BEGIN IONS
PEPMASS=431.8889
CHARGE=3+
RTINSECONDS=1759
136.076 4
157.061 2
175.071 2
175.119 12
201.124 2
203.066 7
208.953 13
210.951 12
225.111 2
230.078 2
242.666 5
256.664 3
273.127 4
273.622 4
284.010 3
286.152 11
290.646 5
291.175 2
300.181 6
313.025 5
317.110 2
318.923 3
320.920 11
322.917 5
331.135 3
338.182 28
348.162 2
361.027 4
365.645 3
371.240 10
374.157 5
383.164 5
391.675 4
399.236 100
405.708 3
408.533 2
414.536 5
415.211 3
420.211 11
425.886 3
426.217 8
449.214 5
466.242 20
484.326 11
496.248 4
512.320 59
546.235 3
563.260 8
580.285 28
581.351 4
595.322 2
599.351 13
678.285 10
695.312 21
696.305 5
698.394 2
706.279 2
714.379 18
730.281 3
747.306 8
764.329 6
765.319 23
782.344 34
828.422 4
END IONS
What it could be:
- RELISDNQYR | near certain
PTMs: none
Formula: C54H88N18O19
Monoisotopic mass: 1292.6473 Da
Precursor mass error: -1.9 ppm
Bond coverage: 8 of 9
Source protein: DNA replication licensing factor MCM3 (MCM3, P25205)
Protein positions: 37-46
Order not shown by the fragments: R1-E2
Identified fragments:
| m/z | ion |
|---|---|
| 175.119 | y1 |
| 338.182 | y2 |
| 466.242 | y3 |
| 580.285 | y4 |
| 290.646 | y4^2 |
| 695.312 | y5 |
| 348.162 | y5^2 |
| 782.344 | y6 |
| 391.675 | y6^2 |
| 286.152 | b2 |
| 399.236 | b3 |
| 512.320 | b4 |
| 256.664 | b4^2 |
| 599.351 | b5 |
| 300.181 | b5^2 |
| 714.379 | b6 |
| 828.422 | b7 |
| 449.214 | y3-17 |
| 225.111 | y3-17^2 |
| 563.260 | y4-17 |
| 678.285 | y5-17 |
| 764.329 | y6-18 |
| 765.319 | y6-17 |
| 383.164 | y6-17^2 |
| 496.248 | y8-17^2 |
| 291.175 | b5-18^2 |
| 405.708 | b7-18^2 |
| 371.240 | a3 |
| 484.326 | a4 |
| 425.886 | precursor-18^3 |
| 426.217 | precursor-17^3 |
| 175.071 | internal SD-28 |
| 201.124 | internal IS |
| 203.066 | internal SD |
| 230.078 | internal DN |
| 317.110 | internal SDN |
| 136.076 | imm Y |

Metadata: The analysed material came from Homo sapiens. Fragmentation: HCD.